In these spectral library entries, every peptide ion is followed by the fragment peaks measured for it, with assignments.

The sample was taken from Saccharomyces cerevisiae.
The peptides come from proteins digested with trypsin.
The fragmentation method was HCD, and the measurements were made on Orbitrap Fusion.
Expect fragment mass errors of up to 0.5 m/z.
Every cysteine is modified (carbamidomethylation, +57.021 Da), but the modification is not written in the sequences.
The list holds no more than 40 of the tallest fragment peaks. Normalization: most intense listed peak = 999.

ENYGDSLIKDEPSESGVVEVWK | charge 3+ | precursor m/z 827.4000
129.04 | 363 = y_1-H2O; 136.05 | 999 = Imm-Y; 157.09 | 229; 159.03 | 204 = Imm-W; 199.18 | 262
201.01 | 199; 216.08 | 209 = a_2; 226.07 | 593 = b_2-H2O; 227.03 | 233; 244.04 | 832 = b_2
333.08 | 505 = y_2; 373.16 | 285; 432.23 | 213 = y_3; 557.31 | 206; 561.23 | 597 = y_4
571.28 | 192; 599.29 | 218; 609.06 | 773 = y_11++; 622.50 | 213; 630.39 | 195
648.24 | 242 = b_6-H2O; 660.27 | 335 = y_5; 661.22 | 199; 670.30 | 214; 743.38 | 203
794.92 | 497 = y_14++; 809.29 | 196; 816.49 | 418 = y_7; 817.51 | 288; 851.50 | 376 = y_15++
903.45 | 806 = y_8; 904.35 | 349 = y_8 13C; 951.52 | 279 = y_17++ or b_18-H2O++; 952.40 | 287; 1009.13 | 505 = y_18++
1028.71 | 293; 1037.67 | 736 = y_19++; 1038.53 | 267; 1119.25 | 897 = y_20++; 1120.27 | 294
Est. probability: 99%

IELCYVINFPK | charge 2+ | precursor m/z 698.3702
120.07 | 327 = Imm-F; 131.02 | 171; 136.07 | 392 = Imm-Y; 185.12 | 191; 201.14 | 214
203.17 | 181; 215.14 | 749 = a_2; 216.10 | 186; 226.10 | 174 = y_2-H2O; 227.10 | 142
235.13 | 153; 243.11 | 999 = b_2; 244.11 | 539; 272.17 | 154; 274.11 | 302
356.09 | 190 = b_3; 357.16 | 139; 391.20 | 249 = y_3; 413.12 | 160; 425.21 | 149
505.24 | 219 = y_4; 506.32 | 156; 508.17 | 140; 521.24 | 173 = y_8++; 577.65 | 170
586.37 | 250; 618.31 | 268 = y_5; 619.36 | 183; 644.28 | 153; 717.39 | 335 = y_6
718.35 | 187 = y_6 13C; 742.33 | 139; 880.51 | 439 = y_7; 881.48 | 462; 911.45 | 172
1040.49 | 418 = y_8; 1041.48 | 298 = y_8 13C; 1042.44 | 152; 1153.54 | 165 = y_9; 1154.53 | 173
Est. probability: 99%